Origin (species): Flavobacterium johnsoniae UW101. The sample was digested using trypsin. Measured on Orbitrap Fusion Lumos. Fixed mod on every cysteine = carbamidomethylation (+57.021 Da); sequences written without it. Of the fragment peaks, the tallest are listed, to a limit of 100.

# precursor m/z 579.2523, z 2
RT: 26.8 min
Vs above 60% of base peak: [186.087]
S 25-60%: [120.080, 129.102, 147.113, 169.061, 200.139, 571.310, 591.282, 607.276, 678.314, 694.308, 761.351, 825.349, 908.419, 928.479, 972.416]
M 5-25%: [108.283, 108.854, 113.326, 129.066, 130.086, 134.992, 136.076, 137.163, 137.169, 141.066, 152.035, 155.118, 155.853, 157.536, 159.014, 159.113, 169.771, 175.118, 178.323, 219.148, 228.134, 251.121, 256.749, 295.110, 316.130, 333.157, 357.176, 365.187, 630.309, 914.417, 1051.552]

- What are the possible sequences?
  GQFM[+15.9949]SPESMK
Probability: 85%
Also possible: GQFMSPESM[+15.9949]K (prob. 10%)
Positional isomers that this scan does not fully resolve.

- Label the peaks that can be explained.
  186.087 is b2+, 908.419 is y8-CH4SO+, 825.349 is y7+, 169.061 is b2-NH3+, 972.416 is y8+, 129.102 is y1-H2O+, 678.314 is y6+, 591.282 is y5+, 120.080 is Imm-F, 761.351 is y7-CH4SO+, 147.113 is y1+, 333.157 is b3+, 130.086 is y1-NH3+, 316.130 is b3-NH3+, 365.187 is y3+, 295.110 is int(FM[+15.9949])

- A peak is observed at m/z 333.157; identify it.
  The annotation at m/z 333.157 is b3+, which stands for the first 3 residues (GQF), charge 1+.

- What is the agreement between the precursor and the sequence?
  The deviation from the calculated m/z of 579.2519 is +0.7 ppm.

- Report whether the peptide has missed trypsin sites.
  No site was missed.

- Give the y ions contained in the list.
  y1, y3, y5, y6, y7 and y8.